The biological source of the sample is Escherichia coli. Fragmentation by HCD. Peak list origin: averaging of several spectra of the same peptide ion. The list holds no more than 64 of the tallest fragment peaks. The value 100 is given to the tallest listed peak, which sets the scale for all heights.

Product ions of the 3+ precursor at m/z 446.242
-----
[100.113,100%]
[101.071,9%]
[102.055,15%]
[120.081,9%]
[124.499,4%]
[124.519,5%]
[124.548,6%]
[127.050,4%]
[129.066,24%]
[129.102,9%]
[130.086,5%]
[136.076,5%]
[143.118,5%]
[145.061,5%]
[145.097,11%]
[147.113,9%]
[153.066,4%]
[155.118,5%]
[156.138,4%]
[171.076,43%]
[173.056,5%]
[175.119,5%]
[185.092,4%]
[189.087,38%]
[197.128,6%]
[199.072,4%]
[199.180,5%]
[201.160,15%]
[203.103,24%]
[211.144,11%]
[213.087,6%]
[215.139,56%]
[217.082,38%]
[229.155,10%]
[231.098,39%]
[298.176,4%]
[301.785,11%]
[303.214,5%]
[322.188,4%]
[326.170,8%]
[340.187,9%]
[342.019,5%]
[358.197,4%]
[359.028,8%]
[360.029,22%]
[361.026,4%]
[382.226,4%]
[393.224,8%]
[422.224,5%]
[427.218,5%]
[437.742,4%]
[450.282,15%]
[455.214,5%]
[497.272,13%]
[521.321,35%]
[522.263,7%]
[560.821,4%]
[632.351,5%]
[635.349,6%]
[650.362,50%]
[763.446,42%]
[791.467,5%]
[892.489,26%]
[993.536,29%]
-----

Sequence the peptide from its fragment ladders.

The precursor at m/z 446.242 with charge 3+ has a neutral mass of 1335.704 Da.

y ions, from the C-terminus, starting at water plus a proton (19.018):
y1 147.113: +128.095 = K
y2 303.214: +156.101 = R
y3 450.282: +147.068 = F
y4 521.321: +71.039 = A
y5 650.362: +129.041 = E
y6 763.446: +113.084 = L/I
y7 892.489: +129.043 = E
y8 993.536: +101.047 = T
Gap from the last y ion to MH+: 343.18 = a stretch that the mass alone does not identify

That gives [gap 343.18]TELEAFRK; these steps do not settle the rest. I and L are not distinguished.

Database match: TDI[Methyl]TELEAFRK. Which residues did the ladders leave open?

343.18 Da is TDI[Methyl], whose residues add up to 343.174.
Calculated mass 1335.703 Da; observed 1335.704 Da.

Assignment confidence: firm, 99%
Fragment matches: 650.36 = y5; 763.45 = y6; 217.08 = b2; 189.09 = a2; 521.32 = y4; 993.54 = y8; 892.49 = y7; 102.06 = imm(E); 450.28 = y3; 497.27 = y8²⁺; 147.11 = y1; 340.19 = int. I[Methyl]TE-H2O; 129.10 = y1-H2O; 120.08 = imm(F); 326.17 = b3-H2O; 632.35 = y5-H2O; 303.21 = y2; 427.22 = b4-H2O; 130.09 = y1-NH3; 382.23 = y6²⁺; 199.07 = b2-H2O; 437.74 = y7-H2O²⁺; 560.82 = y9²⁺; 358.20 = int. I[Methyl]TE